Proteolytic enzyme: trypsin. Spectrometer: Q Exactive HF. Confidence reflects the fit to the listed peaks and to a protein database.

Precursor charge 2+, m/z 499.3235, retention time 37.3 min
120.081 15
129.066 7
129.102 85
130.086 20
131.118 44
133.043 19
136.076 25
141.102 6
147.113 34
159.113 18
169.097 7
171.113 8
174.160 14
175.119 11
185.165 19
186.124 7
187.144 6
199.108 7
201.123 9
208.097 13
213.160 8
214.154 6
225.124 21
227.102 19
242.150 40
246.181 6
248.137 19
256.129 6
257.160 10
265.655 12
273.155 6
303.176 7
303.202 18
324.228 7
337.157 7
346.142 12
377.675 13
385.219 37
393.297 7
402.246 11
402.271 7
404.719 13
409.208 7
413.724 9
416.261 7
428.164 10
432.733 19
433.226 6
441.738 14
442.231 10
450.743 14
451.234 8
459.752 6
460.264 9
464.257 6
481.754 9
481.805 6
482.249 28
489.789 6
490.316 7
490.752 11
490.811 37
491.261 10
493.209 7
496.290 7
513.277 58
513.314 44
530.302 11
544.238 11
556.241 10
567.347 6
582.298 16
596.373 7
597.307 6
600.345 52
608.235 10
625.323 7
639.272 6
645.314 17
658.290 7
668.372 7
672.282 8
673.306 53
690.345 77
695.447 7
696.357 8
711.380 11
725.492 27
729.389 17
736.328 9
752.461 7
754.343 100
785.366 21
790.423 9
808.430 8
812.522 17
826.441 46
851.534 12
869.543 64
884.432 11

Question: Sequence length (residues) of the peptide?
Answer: Its length is 10 residues.

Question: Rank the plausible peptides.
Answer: KGSPLLVGVK (prob. 0.99)

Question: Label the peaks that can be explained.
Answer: y(1)-H2O = 129.102, y(1)-NH3 = 130.086, y(1) = 147.113, b(2)-NH3 = 169.097, b(2) = 186.124, b(5) 2+ = 242.150, y(2) = 246.181, b(3)-NH3 = 256.129, b(3) = 273.155, y(3) = 303.202, y(4) = 402.271, p-H2O 2+ = 490.316, p-NH3 2+ = 490.811, b(6) = 596.373, b(7) = 695.447, y(7) = 725.492, b(8) = 752.461, y(8) = 812.522, b(9) = 851.534, y(9) = 869.543

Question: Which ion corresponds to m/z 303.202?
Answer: The annotation at m/z 303.202 is y(3), which stands for the last 3 residues (GVK), charge 1+.